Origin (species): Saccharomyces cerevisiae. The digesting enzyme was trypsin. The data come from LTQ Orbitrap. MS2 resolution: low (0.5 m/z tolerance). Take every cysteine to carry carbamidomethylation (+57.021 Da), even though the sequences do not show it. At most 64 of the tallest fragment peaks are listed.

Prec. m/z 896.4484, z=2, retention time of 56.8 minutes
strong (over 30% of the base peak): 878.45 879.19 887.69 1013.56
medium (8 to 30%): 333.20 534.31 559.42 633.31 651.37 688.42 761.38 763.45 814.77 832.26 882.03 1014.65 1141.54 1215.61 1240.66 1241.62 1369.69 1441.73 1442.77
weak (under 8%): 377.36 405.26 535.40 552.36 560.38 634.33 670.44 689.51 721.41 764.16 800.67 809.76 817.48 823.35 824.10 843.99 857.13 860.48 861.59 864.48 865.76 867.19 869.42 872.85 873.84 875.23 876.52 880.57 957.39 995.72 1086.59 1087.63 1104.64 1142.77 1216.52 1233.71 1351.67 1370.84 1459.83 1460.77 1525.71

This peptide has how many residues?
It has 15 residues.

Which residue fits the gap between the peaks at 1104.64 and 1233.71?
A residue mass of 129.04, that of glutamate (E), matches the observed gap of 129.07.

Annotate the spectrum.
* 333.20 = y2 +WK
* 559.42 = y4 +PE
* 688.42 = y5 +E
* 817.48 = y6 +E
* 1013.56 = y8 +PV
* 1141.54 = y9 +K
* 1240.66 = y10 +V
* 1369.69 = y11 +E
* 763.45 = y13++ +GV
* 832.26 = y14++ +H
* 552.36 = b5
* 651.37 = b6 +V
* 876.52 = b8 +KP
* 1104.64 = b10 +VE
* 1233.71 = b11 +E
* 1459.83 = b13 +PE
* 670.44 = y5-H2O
* 1351.67 = y11-H2O
* 405.26 = b4-H2O
* 534.31 = b5-H2O
* 633.31 = b6-H2O
* 761.38 = b7-H2O
* 1086.59 = b10-H2O
* 1215.61 = b11-H2O
* 1441.73 = b13-H2O
* 887.69 = prec-H2O++
* 535.40 = b5-H2O isotope
* 560.38 = y4 isotope
* 689.51 = y5 isotope
* 1014.65 = y8 isotope
* 1241.62 = y10 isotope
* 1370.84 = y11 isotope
* 1442.77 = b13-H2O isotope
* 1460.77 = b13 isotope

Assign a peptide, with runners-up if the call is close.
EHGVEVKPVEEPEWK, high, 99%

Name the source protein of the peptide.
Inositol hexakisphosphate and diphosphoinositol-pentakisphosphate kinase (VIP1, Q06685), residues 316 to 330.

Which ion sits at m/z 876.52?
m/z 876.52 is b8: the first 8 residues (EHGVEVKP), charge 1+.